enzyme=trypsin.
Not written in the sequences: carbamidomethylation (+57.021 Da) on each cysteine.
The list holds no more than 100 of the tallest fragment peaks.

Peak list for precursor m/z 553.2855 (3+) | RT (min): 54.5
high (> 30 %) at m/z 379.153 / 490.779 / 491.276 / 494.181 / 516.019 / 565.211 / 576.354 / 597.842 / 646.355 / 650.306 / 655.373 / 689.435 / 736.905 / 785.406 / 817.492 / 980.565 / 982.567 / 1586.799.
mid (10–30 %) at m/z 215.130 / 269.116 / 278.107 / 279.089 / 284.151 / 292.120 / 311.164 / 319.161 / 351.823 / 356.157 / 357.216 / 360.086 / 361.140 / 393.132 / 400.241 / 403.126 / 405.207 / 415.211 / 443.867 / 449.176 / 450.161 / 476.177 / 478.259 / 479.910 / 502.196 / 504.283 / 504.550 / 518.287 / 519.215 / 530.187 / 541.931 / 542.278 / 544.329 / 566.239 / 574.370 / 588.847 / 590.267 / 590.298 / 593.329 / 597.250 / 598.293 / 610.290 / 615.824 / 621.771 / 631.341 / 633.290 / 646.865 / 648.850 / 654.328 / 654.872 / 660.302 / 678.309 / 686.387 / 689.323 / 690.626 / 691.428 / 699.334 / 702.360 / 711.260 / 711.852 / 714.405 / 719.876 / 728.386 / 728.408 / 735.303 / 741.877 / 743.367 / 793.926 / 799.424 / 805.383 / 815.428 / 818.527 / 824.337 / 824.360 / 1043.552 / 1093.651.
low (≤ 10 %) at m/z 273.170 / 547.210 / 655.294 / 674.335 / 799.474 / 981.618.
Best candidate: ADYNTIYQLMAVKK
Confidence in the match: 99%
Modifications: none | Chemical formula: C75H120N18O22S | Error: -12.0 ppm | Share of listed intensity explained: 31% | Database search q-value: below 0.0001 | Order taken from the database: D2-Y3, M10-K14
Assignments:
490.78 y8++
491.28 y8++ 13C
547.21 b5-H2O
576.35 y5
588.85 y10-H2O++
597.84 y10++
646.36 y11-NH3++
654.87 y11++
660.30 b6-H2O
678.31 b6
689.44 y6
785.41 y13-NH3++
793.93 y13++
817.49 y7
824.34 b7-NH3
980.57 y8
1093.65 y9
1586.80 y13